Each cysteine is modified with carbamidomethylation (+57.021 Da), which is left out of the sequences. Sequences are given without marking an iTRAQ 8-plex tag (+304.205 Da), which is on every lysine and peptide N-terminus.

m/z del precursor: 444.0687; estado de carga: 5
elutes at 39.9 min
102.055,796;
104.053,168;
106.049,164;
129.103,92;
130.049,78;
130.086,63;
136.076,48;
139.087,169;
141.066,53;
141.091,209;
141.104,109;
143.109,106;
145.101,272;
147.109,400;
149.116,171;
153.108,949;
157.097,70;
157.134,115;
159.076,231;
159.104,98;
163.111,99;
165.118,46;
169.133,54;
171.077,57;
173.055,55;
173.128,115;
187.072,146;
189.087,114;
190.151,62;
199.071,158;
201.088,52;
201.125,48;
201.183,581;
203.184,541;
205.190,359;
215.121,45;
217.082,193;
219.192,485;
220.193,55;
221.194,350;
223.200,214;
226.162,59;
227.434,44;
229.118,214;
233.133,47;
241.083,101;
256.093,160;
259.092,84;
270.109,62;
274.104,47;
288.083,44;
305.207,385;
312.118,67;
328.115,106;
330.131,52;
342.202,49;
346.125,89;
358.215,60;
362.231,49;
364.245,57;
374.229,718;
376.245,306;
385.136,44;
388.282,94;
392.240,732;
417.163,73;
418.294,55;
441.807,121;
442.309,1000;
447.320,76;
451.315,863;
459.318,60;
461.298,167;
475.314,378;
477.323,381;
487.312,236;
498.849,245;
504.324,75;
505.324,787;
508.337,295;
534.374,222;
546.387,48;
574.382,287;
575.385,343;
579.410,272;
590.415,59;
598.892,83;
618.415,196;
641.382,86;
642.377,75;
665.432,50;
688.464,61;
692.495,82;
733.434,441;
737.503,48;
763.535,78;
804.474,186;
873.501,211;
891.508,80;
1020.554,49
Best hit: SLLDASEEAIKK, 0.99
Modifications: only the fixed ones; Molecular formula: C77[13C]21H170N23[15N]3O30; Monoisotopic mass: 2215.3192 Da; Precursor mass error: -5.4 ppm; Backbone bonds with an ion: 11 of 11; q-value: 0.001; Order taken from the database: none
Fragment assignments: 451.315 is y1, 226.162 is y1++, 442.309 is y2++, 498.849 is y3++, 534.374 is y4++, 598.892 is y5++, 392.240 is b1, 505.324 is b2, 618.415 is b3, 733.434 is b4, 804.474 is b5, 891.508 is b6, 1020.554 is b7, 487.312 is b2-H2O, 873.501 is b6-H2O, 364.245 is a1, 590.415 is a3, 256.093 is int. DAS-H2O, 274.104 is int. DAS, 312.118 is int. EEA-H2O, 328.115 is int. SEE-H2O, 330.131 is int. EEA, 342.202 is int. LLD, 346.125 is int. SEE, 102.055 is Imm-E

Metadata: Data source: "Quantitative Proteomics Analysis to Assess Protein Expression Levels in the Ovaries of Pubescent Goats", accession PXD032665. In terms of species, the sample is from Capra hircus. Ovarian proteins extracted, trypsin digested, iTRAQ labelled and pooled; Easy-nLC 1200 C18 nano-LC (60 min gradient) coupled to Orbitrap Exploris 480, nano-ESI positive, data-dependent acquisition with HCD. Sample conditions: strain: Anhui white goat; material: ovary; itraq mix: prepubertal and pubertal ovaries. Proteolysis: trypsin.